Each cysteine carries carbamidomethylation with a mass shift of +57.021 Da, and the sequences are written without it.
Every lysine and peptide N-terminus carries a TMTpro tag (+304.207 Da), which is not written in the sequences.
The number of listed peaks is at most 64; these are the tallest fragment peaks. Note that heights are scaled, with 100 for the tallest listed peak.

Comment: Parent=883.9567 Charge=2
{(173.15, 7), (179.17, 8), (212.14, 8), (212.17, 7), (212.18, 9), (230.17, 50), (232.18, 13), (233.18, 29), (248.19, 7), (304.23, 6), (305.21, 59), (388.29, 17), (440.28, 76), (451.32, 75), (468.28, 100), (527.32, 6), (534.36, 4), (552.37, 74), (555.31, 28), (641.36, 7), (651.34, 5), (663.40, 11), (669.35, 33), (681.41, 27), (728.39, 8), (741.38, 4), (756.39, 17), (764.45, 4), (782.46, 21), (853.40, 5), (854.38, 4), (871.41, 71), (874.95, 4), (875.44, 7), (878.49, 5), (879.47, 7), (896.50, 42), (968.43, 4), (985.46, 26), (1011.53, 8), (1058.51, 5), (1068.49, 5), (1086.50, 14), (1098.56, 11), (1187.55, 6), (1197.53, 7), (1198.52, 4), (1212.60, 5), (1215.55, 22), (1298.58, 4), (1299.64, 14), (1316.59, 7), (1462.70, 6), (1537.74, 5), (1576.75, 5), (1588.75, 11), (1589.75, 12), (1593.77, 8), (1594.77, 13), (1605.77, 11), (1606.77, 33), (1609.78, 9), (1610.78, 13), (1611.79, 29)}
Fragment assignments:
451.32,y1
552.37,y2
681.41,y3
782.46,y4
896.50,y5
1011.53,y6
1098.56,y7
1212.60,y8
1299.64,y9
468.28,b1
555.31,b2
669.35,b3
756.39,b4
871.41,b5
985.46,b6
1086.50,b7
1215.55,b8
1316.59,b9
534.36,y2-H2O
663.40,y3-H2O
764.45,y4-H2O
878.49,y5-H2O
879.47,y5-NH3
651.34,b3-H2O
853.40,b5-H2O
854.38,b5-NH3
968.43,b6-NH3
1068.49,b7-H2O
1197.53,b8-H2O
1198.52,b8-NH3
1298.58,b9-H2O
440.28,a1
527.32,a2
641.36,a3
728.39,a4
1058.51,a7
1187.55,a8
874.95,p-H2O^2+
875.44,p-NH3^2+
305.21,tag ion
Proposed sequence: YSNSDNTETK
ID confidence: firm
Alternative assignments: none found
PTMs: only the fixed ones; Chemical formula: C62[13C]14H121N15[15N]4O28; Mass error: +0.5 ppm; Explained intensity: 72%; Bonds covered: 9 of 9; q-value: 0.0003; Species: Rattus norvegicus; Observed mass: 1765.899 Da; Residues whose order the peaks leave open: none

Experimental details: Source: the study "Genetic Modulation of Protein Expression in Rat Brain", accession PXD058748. The sample was prepared from Rattus norvegicus. The sample: material: whole brain. Digestion enzyme: trypsin. Acquisition: HCD on Orbitrap Fusion.